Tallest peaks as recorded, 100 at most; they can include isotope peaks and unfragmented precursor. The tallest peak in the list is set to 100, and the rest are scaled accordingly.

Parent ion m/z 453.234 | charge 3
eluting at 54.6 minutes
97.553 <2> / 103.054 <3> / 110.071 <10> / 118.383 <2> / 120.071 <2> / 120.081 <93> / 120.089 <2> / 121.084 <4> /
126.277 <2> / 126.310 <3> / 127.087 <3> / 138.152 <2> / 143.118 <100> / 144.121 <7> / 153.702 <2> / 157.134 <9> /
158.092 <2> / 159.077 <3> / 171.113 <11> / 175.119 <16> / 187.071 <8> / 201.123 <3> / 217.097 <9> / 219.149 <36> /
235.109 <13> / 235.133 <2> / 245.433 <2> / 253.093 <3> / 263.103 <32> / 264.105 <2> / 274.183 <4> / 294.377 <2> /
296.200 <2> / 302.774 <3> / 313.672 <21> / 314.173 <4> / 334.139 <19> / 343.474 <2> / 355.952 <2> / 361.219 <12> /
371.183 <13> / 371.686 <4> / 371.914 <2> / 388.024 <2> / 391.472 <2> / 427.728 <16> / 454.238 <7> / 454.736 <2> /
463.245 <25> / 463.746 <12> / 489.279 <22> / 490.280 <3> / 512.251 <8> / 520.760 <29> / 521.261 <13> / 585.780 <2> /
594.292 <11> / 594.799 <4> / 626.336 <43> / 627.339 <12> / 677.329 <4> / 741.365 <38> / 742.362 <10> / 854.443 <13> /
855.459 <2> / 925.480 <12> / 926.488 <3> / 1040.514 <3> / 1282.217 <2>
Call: GLFDALDHQSVR
Posterior probability: 0.99
Not ruled out: nothing close
Mods: none
Molecular formula: C59H92N18O19
Monoisotopic mass: 1356.6786 Da
Matched intensity: 84%
Bond coverage: 10 of 11
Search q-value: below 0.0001
Protein: Cytochrome c1, heme protein, mitochondrial (Cyt-c1, Q9VRL0)
Protein positions: 81-92
Matched peaks: 110.07 is immonium H | 120.08 is immonium F | 121.08 is immonium F isotope | 143.12 is a2 | 144.12 is a2 isotope | 158.09 is y1-NH3 | 159.08 is internal DA-CO | 171.11 is b2 | 175.12 is y1 | 187.07 is internal DA | 235.11 is internal FD-CO | 253.09 is internal DH | 263.10 is internal FD | 264.11 is internal FD isotope | 274.18 is y2 | 313.67 is y5 2+ | 314.17 is y5 2+ isotope | 334.14 is internal FDA | 361.22 is y3 | 371.18 is y6 2+ | 371.69 is y6 2+ isotope | 427.73 is y7 2+ | 463.25 is y8 2+ | 463.75 is y8 2+ isotope | 489.28 is y4 | 490.28 is y4 isotope | 512.25 is y9-NH3 2+ | 520.76 is y9 2+ | 521.26 is y9 2+ isotope | 585.78 is y10-NH3 2+ | 594.29 is y10 2+ | 594.80 is y10 2+ isotope | 626.34 is y5 | 627.34 is y5 isotope | 741.37 is y6 | 854.44 is y7 | 925.48 is y8 | 926.49 is y8 isotope | 1040.51 is y9

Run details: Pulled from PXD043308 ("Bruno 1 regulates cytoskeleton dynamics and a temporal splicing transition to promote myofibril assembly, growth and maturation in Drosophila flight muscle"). Material from Drosophila melanogaster was analysed. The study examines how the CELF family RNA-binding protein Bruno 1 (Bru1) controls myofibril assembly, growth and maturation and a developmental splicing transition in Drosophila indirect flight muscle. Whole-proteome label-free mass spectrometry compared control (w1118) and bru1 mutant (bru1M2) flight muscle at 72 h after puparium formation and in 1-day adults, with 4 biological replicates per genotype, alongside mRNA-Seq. Sample conditions: material: flight muscle. Digest: trypsin. Fragment spectra were generated by HCD and measured on Q Exactive HF.